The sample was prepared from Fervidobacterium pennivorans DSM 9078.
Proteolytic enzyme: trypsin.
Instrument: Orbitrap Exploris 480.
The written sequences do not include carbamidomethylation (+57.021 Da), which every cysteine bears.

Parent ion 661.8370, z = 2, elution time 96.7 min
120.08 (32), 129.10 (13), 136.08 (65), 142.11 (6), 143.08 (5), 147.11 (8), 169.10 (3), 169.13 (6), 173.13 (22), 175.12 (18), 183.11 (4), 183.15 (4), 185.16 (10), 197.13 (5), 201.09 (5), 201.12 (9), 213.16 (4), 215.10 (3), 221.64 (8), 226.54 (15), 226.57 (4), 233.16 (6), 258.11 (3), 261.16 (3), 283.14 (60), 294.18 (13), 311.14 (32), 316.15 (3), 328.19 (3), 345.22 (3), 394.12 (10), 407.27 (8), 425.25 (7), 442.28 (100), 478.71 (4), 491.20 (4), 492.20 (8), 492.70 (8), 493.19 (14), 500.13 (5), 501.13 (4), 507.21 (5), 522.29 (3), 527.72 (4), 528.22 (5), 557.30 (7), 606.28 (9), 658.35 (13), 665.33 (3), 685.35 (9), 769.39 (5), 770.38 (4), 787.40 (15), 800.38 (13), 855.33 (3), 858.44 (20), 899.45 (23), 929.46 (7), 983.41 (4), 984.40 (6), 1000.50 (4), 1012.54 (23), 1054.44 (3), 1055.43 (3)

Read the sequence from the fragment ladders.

Precursor m/z 661.8370 at 2+ works out to 1321.659 Da neutral mass.

y series, C-terminal end first, starting from the mass of water plus a proton (19.018):
y1 147.11: +128.09 = K
y2 294.18: +147.07 = F
y3 407.27: +113.09 = L/I
y4 522.29: +115.02 = D
y5 685.35: +163.06 = Y
y6 800.38: +115.03 = D
y7 899.45: +99.07 = V
y8 1012.54: +113.09 = L/I
Subtracting the last y ion from MH+: 310.13 = a gap that may be F + Y (this step gives no order)

So far the sequence reads <310.13>LVDYDLFK, with masses in place of the unread parts. Each L may be isoleucine.

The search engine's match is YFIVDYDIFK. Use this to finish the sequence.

YF weighs 310.132, for the gap of 310.13.
Its calculated mass is 1321.659 Da, and the precursor gives 1321.659.

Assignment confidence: 99%
Annotation: {"147.11": "y1", "294.18": "y2", "407.27": "y3", "522.29": "y4", "685.35": "y5", "800.38": "y6", "899.45": "y7", "1012.54": "y8", "311.14": "b2", "129.10": "y1-H2O", "283.14": "a2", "328.19": "internal IVD", "394.12": "internal DYD", "493.19": "internal VDYD", "507.21": "internal DYDI", "120.08": "F immonium", "136.08": "Y immonium"}